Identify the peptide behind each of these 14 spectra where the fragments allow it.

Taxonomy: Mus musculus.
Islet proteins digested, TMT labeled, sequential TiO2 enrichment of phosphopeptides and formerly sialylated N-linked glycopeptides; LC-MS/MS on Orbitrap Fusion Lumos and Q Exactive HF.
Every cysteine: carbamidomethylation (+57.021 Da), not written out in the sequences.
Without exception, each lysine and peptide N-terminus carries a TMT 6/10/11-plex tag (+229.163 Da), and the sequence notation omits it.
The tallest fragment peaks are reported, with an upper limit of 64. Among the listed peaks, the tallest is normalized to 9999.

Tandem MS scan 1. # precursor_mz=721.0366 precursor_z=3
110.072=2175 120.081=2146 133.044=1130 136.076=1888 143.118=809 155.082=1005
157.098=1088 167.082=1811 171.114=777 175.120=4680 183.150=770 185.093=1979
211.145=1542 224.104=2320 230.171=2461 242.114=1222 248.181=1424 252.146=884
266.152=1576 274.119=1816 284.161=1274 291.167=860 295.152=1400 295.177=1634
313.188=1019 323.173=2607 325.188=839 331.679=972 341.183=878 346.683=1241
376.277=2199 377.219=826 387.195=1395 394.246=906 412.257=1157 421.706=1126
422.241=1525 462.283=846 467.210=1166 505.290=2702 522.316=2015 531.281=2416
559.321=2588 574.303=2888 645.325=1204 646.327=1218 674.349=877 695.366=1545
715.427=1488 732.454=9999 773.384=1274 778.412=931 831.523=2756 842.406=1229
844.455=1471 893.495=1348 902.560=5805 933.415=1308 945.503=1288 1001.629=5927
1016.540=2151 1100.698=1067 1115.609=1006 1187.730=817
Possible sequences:
1. GPM[Oxidation]NQCLVATGLDVLGN[Deamidated]R (0.99)
Labelled peaks: immonium C(cam) (133.044), y1 (175.120), whole tag (230.171), b3 (531.281), y5 (559.321), b4 (645.325), y6 (674.349), b5 (773.384), y8 (844.455), b6 (933.415), y9 (945.503), y10 (1016.540), y11 (1115.609)

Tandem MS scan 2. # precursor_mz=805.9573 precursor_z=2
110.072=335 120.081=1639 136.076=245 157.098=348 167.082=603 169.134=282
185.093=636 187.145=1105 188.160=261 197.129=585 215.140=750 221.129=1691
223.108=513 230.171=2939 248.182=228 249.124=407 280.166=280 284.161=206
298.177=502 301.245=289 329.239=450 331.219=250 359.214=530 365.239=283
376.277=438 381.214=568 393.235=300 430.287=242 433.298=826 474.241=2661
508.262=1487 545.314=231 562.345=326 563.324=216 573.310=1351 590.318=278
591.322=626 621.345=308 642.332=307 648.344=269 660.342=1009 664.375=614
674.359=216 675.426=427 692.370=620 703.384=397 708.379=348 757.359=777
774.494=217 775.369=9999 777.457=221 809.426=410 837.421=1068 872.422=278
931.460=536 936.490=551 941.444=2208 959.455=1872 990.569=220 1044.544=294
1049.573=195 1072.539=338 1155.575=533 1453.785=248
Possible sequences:
1. YN[Deamidated]LSEVLQ[Deamidated]GK (0.99)
Labelled peaks: immonium Y (136.076), whole tag (230.171), a1 (365.239), y1 (376.277), b1 (393.235), y2 (433.298), b2 (508.262), y3-NH3 (545.314), y3 (562.345), b3 (621.345), y4 (675.426), b4 (708.379), y5 (774.494), a5 (809.426), b5 (837.421), b6 (936.490), y7 (990.569), b7 (1049.573)

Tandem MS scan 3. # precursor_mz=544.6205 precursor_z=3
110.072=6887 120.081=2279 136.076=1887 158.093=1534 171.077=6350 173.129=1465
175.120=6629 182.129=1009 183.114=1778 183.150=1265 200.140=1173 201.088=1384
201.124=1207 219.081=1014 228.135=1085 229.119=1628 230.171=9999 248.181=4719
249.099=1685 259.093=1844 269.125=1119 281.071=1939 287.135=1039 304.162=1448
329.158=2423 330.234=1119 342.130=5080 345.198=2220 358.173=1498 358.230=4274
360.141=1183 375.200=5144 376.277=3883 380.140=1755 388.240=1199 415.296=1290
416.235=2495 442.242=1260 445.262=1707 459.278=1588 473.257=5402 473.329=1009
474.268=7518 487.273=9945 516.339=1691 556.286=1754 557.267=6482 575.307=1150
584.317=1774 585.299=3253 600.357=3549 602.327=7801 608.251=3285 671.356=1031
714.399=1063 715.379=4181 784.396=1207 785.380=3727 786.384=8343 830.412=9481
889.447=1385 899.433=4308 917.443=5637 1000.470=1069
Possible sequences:
1. QELN[Deamidated]DSLQVAER (0.99)
Labelled peaks: y1-NH3 (158.093), SL-CO internal (173.129), y1 (175.120), SL-H2O internal (183.114), QV-CO internal (200.140), AE internal (201.088), SL internal (201.124), QV internal (228.135), LN[Deamidated] internal (229.119), whole tag (230.171), y2-NH3 (287.135), y2 (304.162), a1 (330.234), y3-NH3 (358.173), b1 (358.230), y3 (375.200), a2 (459.278), y4 (474.268), b2 (487.273), y5-H2O (584.317), y5-NH3 (585.299), b3 (600.357), y5 (602.327), b4 (715.379), b5 (830.412), a6 (889.447), b6-H2O (899.433), b6 (917.443)

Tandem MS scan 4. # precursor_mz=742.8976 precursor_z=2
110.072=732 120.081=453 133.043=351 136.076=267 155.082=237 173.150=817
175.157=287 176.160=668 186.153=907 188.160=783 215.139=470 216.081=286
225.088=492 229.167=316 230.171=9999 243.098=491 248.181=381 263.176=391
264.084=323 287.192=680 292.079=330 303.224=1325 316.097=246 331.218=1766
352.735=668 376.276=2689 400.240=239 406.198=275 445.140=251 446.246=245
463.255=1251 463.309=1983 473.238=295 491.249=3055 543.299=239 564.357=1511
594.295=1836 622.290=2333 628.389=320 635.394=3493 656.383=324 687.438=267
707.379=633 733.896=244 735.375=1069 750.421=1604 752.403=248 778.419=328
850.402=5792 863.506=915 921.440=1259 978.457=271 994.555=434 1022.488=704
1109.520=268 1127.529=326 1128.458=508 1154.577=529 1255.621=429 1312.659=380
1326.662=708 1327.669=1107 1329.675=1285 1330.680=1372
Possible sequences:
1. TCMLN[Deamidated]ATSK (0.99)
Labelled peaks: immonium C(cam) (133.043), whole tag (230.171), CM-CO internal (264.084), CM internal (292.079), a1 (303.224), b1 (331.218), y1 (376.276), a2 (463.255), y2 (463.309), b2-H2O (473.238), b2 (491.249), y3 (564.357), a3 (594.295), b3 (622.290), y4 (635.394), a4 (707.379), p-H2O++ (733.896), b4 (735.375), y5 (750.421), b5 (850.402), y6 (863.506), b6 (921.440), y7 (994.555), b7 (1022.488), b8 (1109.520), y8 (1154.577)

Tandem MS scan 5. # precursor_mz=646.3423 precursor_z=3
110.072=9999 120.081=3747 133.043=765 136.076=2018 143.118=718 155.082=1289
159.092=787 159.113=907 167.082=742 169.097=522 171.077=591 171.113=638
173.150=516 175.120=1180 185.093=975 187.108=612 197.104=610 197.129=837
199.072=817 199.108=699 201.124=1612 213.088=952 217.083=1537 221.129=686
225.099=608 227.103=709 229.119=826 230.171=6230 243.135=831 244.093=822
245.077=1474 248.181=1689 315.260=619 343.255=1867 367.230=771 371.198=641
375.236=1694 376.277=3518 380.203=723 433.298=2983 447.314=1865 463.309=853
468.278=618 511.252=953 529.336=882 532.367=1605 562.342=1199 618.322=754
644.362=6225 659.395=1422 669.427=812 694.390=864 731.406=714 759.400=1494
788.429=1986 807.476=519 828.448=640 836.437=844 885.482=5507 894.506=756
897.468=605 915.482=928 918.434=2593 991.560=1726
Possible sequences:
1. LWDPSSHPGIQN[Deamidated]ISR (0.80)
2. LWDPSSHPGIQ[Deamidated]NISR (0.15)
Labelled peaks, assuming the first: immonium H (110.072), immonium W (159.092), y1 (175.120), whole tag (230.171), a1 (315.260), b1 (343.255), y3 (375.236), PGIQN[Deamidated] internal (511.252), b2 (529.336), y5 (618.322), b3 (644.362), y6 (731.406), y7 (788.429), b5 (828.448), y8 (885.482), b6-H2O (897.468), b6 (915.482)

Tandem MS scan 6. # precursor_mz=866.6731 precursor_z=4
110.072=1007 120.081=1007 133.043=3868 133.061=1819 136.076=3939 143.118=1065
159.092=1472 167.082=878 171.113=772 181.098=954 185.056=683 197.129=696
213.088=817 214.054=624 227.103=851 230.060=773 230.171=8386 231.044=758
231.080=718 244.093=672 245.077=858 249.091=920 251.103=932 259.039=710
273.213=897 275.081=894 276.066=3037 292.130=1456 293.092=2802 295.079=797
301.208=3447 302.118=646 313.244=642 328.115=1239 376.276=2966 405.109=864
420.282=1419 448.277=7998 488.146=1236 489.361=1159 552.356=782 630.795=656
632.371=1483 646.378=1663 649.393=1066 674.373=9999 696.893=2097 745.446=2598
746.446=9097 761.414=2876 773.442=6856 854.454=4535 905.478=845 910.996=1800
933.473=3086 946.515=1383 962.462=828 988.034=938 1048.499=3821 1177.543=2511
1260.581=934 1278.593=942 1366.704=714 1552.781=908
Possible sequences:
1. AFPEVCN[Deamidated]ETM[Oxidation]M[Oxidation]ALWEECKPCLK (0.90)
Labelled peaks: immonium F (120.081), immonium C(cam) (133.043), immonium W (159.092), PE internal (227.103), whole tag (230.171), TM[Oxidation]-H2O internal (231.080), N[Deamidated]E internal (245.077), TM[Oxidation] internal (249.091), a1 (273.213), CN[Deamidated] internal (276.066), M[Oxidation]M[Oxidation] internal (295.079), b1 (301.208), y1 (376.276), CN[Deamidated]E internal (405.109), a2 (420.282), b2 (448.277), y2 (489.361), y5++ (552.356), y6++ (632.371), a4 (646.378), y3 (649.393), b4 (674.373), y7++ (696.893), a5 (745.446), y4 (746.446), y8++ (761.414), b5 (773.442), y9++ (854.454), a6 (905.478), y10++ (910.996), b6 (933.473), y11++ (946.515), b7 (1048.499), b8 (1177.543), b9-H2O (1260.581), b9 (1278.593)

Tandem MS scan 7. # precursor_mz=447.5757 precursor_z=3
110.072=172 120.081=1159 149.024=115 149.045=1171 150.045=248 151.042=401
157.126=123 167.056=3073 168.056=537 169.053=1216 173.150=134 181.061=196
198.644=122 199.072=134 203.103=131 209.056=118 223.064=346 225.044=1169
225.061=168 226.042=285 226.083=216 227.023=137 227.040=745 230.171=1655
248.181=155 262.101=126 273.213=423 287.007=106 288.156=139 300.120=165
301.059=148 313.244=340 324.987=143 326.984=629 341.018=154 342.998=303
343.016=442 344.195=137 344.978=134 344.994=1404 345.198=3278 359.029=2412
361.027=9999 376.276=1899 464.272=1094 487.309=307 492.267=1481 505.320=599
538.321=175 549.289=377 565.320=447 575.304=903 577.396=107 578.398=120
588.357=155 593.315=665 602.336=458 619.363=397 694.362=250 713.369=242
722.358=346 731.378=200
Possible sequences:
1. N[Deamidated]FTENEK (0.99)
Labelled peaks: immonium F (120.081), whole tag (230.171), b1 (345.198), y1 (376.276), a2 (464.272), y2-H2O (487.309), b2 (492.267), y2 (505.320), a3 (565.320), b3-H2O (575.304), b3 (593.315), y3-NH3 (602.336), y3 (619.363), a4 (694.362), b4 (722.358), y4-NH3 (731.378)

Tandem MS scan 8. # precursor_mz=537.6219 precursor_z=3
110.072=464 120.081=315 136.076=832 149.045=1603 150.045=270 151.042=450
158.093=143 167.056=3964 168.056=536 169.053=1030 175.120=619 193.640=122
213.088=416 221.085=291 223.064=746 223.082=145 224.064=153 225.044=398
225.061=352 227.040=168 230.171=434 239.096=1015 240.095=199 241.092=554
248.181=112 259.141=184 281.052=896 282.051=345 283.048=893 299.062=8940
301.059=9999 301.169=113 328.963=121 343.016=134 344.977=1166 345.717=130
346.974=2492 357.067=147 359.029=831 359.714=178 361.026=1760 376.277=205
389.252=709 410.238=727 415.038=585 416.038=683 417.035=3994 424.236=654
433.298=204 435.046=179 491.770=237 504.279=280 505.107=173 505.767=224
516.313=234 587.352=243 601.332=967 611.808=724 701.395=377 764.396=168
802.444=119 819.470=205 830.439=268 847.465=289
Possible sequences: none found

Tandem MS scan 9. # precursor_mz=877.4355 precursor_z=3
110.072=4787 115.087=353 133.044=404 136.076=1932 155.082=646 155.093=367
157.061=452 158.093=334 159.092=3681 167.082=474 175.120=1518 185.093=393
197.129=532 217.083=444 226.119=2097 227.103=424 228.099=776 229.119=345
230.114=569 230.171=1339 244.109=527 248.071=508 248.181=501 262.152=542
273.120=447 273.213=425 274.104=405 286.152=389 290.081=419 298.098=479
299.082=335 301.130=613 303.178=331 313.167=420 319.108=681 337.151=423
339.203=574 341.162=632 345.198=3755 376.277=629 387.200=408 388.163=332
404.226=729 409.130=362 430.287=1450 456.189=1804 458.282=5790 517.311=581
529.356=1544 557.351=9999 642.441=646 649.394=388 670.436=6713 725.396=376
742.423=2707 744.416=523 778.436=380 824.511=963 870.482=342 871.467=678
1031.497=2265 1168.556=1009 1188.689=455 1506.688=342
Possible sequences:
1. DLVIPGWN[Deamidated]SSYHCQ[Deamidated]PQITQR (0.95)
Labelled peaks: immonium H (110.072), immonium C(cam) (133.044), immonium Y (136.076), PG internal (155.082), y1-NH3 (158.093), immonium W (159.092), y1 (175.120), PQ internal (226.119), Q[Deamidated]P internal (227.103), TQ internal (230.114), whole tag (230.171), GW internal (244.109), y2-NH3 (286.152), CQ[Deamidated] internal (290.081), HC internal (298.098), YH internal (301.130), y2 (303.178), PQI internal (339.203), PGW internal (341.162), b1 (345.198), y3-NH3 (387.200), SYH internal (388.163), y3 (404.226), a2 (430.287), PGWN[Deamidated] internal (456.189), b2 (458.282), y4 (517.311), a3 (529.356), b3 (557.351), a4 (642.441), b4 (670.436), y6-NH3 (725.396), y6 (742.423), b6 (824.511), y7 (871.467), y8 (1031.497), y9 (1168.556)

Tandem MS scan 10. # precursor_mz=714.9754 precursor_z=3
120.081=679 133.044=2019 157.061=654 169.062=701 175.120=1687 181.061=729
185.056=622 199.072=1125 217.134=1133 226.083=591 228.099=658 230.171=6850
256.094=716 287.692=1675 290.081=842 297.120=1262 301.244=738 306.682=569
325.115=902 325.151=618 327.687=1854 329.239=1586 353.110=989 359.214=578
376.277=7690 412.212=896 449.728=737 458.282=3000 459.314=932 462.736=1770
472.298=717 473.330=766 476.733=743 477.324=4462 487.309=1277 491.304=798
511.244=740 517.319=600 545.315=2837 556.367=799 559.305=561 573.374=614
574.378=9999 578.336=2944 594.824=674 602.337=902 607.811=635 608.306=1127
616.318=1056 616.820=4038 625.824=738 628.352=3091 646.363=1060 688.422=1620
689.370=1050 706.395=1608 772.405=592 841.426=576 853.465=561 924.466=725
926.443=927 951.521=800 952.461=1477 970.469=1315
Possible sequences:
1. VESTS[Phospho]GS[Phospho]ECENPTK (0.90)
2. VEST[Phospho]SGS[Phospho]ECENPTK (0.05)
Labelled peaks, assuming the first: immonium C(cam) (133.044), whole tag (230.171), y3++ (287.692), EC internal (290.081), a1 (301.244), b1 (329.239), y1 (376.277), b2 (458.282), y2-H2O (459.314), y2 (477.324), a3 (517.319), b3 (545.315), y3-H2O (556.367), y3 (574.378), b4-H2O (628.352), b4 (646.363), y4 (688.422), b6-H3PO4 (772.405)

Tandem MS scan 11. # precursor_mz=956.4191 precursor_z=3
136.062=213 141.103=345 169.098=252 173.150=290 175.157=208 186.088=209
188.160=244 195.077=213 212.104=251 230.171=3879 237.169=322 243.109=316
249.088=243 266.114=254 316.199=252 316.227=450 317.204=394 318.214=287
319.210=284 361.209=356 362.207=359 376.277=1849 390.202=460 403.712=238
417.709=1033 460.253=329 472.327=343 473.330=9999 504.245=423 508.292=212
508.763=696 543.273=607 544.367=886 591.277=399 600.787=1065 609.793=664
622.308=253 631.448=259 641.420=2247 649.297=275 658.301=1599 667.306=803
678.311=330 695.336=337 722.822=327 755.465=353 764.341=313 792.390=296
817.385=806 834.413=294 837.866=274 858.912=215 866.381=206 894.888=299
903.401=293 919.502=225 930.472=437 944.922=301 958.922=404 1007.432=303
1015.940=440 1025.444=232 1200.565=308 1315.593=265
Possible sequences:
1. CNSSRLS[Phospho]SDDET[Phospho]EGGQNPAPK (0.90)
2. CNSSRLSS[Phospho]DDET[Phospho]EGGQNPAPK (0.05)
Labelled peaks, assuming the first: PA-CO internal (141.103), PA internal (169.098), GQ internal (186.088), NP internal (212.104), whole tag (230.171), y2++ (237.169), QN internal (243.109), a1 (362.207), y1 (376.277), b1 (390.202), b5++ (417.709), y2 (473.330), b2 (504.245), b7-H3PO4++ (508.763), y3 (544.367), b3 (591.277), b9-H3PO4++ (609.793), y4 (641.420), b10-H3PO4++ (667.306), b4 (678.311), y5 (755.465), b5-NH3 (817.385), b5 (834.413), b6-NH3 (930.472)

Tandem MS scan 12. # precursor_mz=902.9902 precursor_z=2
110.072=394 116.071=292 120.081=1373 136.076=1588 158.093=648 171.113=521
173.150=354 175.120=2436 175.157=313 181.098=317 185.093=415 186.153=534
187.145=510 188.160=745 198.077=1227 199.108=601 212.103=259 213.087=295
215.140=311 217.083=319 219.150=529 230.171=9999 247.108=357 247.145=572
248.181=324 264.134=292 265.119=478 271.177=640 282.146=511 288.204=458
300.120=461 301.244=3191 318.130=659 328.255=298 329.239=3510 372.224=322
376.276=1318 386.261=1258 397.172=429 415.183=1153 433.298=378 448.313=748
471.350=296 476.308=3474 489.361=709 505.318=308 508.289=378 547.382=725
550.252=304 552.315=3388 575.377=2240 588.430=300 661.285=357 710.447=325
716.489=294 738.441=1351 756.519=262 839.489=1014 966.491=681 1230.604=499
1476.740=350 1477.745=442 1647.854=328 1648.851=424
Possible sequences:
1. VFVYTPTTN[Deamidated]YTLR (0.99)
Labelled peaks: immonium F (120.081), immonium Y (136.076), y1-NH3 (158.093), TP-CO internal (171.113), y1 (175.120), TP-H2O internal (181.098), TL-CO internal (187.145), TP internal (199.108), TL internal (215.140), TN[Deamidated] internal (217.083), FV-CO internal (219.150), whole tag (230.171), YT-H2O internal (247.108), FV internal (247.145), YT internal (265.119), y2-NH3 (271.177), y2 (288.204), TTN[Deamidated]-H2O internal (300.120), a1 (301.244), TTN[Deamidated] internal (318.130), b1 (329.239), y3-NH3 (372.224), PTTN[Deamidated] internal (415.183), a2 (448.313), b2 (476.308), a3 (547.382), y4 (552.315), b3 (575.377), a4 (710.447), b4 (738.441), b5 (839.489), y8 (966.491), y10 (1230.604), y12 (1476.740), y12 iso1 (1477.745)

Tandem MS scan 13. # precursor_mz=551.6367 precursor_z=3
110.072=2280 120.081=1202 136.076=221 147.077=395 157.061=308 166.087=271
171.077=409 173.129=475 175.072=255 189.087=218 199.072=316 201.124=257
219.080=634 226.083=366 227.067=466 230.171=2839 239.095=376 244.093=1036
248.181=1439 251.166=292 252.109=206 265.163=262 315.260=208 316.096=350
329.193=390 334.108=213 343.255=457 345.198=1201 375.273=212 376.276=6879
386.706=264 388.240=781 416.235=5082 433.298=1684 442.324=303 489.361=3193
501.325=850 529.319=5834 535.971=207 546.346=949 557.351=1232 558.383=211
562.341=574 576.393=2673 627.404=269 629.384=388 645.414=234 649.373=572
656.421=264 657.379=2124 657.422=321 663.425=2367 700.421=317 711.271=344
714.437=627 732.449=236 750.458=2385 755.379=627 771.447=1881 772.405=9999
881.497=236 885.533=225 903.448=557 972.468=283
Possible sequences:
1. DALQN[Deamidated]MSSSLK (0.99)
Labelled peaks: SS-CO internal (147.077), SS-H2O internal (157.061), SL-CO internal (173.129), SS internal (175.072), SL internal (201.124), MS internal (219.080), whole tag (230.171), QN[Deamidated] internal (244.093), N[Deamidated]MS-H2O internal (316.096), N[Deamidated]MS internal (334.108), b1 (345.198), y1 (376.276), a2 (388.240), b2 (416.235), y2 (489.361), a3 (501.325), b3 (529.319), y3-H2O (558.383), y3 (576.393), a4 (629.384), y4-H2O (645.414), b4 (657.379), y4 (663.425), y5-H2O (732.449), y5 (750.458), b5-NH3 (755.379), b5 (772.405), y6 (881.497), b6 (903.448), b7-H2O (972.468)

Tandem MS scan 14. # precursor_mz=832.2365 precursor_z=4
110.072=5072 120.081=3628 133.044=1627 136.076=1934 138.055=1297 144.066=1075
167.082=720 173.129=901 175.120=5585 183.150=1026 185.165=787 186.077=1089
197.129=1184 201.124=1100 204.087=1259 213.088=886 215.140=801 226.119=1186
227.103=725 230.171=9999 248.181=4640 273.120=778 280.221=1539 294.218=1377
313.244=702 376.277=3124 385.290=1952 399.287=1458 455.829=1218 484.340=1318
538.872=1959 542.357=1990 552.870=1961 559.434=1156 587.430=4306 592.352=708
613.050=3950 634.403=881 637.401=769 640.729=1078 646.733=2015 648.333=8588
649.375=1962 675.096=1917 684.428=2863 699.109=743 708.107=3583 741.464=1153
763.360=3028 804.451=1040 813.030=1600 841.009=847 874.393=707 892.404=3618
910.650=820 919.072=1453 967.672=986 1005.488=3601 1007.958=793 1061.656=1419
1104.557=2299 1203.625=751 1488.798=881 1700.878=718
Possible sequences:
1. KPILGHYKPDTLAVVIEN[Deamidated]GTSIDR selected as M+1 (0.99)
Labelled peaks: immonium H (110.072), immonium Y (136.076), SI-CO internal (173.129), y1 (175.120), TL-H2O internal (197.129), SI internal (201.124), PD internal (213.088), TL internal (215.140), whole tag (230.171), y2-NH3 (273.120), b1++ (294.218), b3++ (399.287), b4++ (455.829), b5++ (484.340), b8+++ (542.357), b6++ (552.870), a1 (559.434), b1 (587.430), b10+++ (613.050), b7++ (634.403), b11+++ (646.733), y6 (648.333), b12+++ (684.428), b13+++ (708.107), y7 (763.360), b8++ (813.030), y8-H2O (874.393), y8 (892.404), b4 (910.650), b10++ (919.072), b5 (967.672), y9 (1005.488), b13++ (1061.656), y10 (1104.557), y11 (1203.625), y14 (1488.798), y16 (1700.878)